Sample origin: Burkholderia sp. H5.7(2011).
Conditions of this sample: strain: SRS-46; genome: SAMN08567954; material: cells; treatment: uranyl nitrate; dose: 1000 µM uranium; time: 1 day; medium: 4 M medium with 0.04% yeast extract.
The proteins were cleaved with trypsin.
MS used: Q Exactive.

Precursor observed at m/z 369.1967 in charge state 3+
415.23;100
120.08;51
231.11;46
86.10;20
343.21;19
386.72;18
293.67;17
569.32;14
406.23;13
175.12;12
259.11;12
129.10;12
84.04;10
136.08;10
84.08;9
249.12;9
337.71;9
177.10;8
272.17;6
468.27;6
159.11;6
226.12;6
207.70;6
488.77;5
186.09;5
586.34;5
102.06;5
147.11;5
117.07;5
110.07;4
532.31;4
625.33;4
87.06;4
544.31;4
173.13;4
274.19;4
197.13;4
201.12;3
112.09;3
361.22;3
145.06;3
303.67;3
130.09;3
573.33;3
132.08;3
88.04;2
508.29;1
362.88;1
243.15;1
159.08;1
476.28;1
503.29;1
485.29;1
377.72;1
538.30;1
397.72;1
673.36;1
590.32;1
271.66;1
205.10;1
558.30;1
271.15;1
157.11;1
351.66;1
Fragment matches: 175.12 (y1 +R); 272.17 (y2 +P); 485.29 (y4 +GR); 243.15 (y4^2); 586.34 (y5 +T); 293.67 (y5^2); 343.21 (y6^2 +V); 386.72 (y7^2 +S); 415.23 (y8^2 +G); 488.77 (y9^2 +F); 157.11 (y1-18); 468.27 (y4-17); 569.32 (y5-17); 377.72 (y7-18^2); 406.23 (y8-18^2); 259.11 (b2-18); 102.06 (a1); 249.12 (a2); 117.07 (internal-GS-28); 145.06 (internal-GS); 159.08 (internal-TG); 173.13 (internal-VT-28); 177.10 (internal-FG-28); 201.12 (internal-VT); 205.10 (internal-FG); 84.04 (imm. E-18); 112.09 (imm. R-17); 120.08 (imm. F)
Leading candidate: EFGSVTGRPR (99%)
PTMs: none | Formula: C47H76N16O15 | Calculated monoisotopic mass: 1104.5676 Da | Mass error: +0.6 ppm | Matched intensity: 64% | Backbone bonds with an ion: 8 of 9 | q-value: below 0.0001 | Measured neutral mass: 1104.568 Da